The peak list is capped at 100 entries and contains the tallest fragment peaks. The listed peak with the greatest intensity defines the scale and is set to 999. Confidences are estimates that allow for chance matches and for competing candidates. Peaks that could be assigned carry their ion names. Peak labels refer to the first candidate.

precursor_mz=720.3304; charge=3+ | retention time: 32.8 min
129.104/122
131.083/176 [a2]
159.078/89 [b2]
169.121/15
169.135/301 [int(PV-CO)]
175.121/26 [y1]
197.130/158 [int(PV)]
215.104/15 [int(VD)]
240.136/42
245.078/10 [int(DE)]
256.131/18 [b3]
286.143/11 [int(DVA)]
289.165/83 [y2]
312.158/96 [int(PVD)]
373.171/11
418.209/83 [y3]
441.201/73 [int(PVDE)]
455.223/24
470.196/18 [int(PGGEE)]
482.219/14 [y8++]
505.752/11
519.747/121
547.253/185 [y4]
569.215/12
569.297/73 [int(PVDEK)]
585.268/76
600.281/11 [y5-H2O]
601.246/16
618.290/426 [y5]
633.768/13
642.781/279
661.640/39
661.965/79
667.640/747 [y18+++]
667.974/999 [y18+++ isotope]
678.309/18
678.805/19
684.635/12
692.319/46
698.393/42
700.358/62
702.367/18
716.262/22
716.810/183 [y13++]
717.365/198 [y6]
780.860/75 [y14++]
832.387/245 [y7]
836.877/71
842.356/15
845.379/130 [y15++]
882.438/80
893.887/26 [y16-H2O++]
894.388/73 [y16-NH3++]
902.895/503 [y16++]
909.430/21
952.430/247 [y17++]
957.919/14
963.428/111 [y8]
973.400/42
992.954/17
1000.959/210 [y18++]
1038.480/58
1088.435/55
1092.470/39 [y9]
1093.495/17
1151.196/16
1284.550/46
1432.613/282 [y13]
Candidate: SAPVDEKPGGEEMDVAEENR 99%
Chemical formula: C87H139N25O37S
Error: +9.7 ppm
Bond coverage: 15 of 19
Protein: Testis-specific Y-encoded-like protein 6 (TSPYL6, Q8N831)
Order not shown by the fragments: S1-A2, P8-E11

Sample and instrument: The sample derives from Homo sapiens. Ion dissociation was performed by HCD.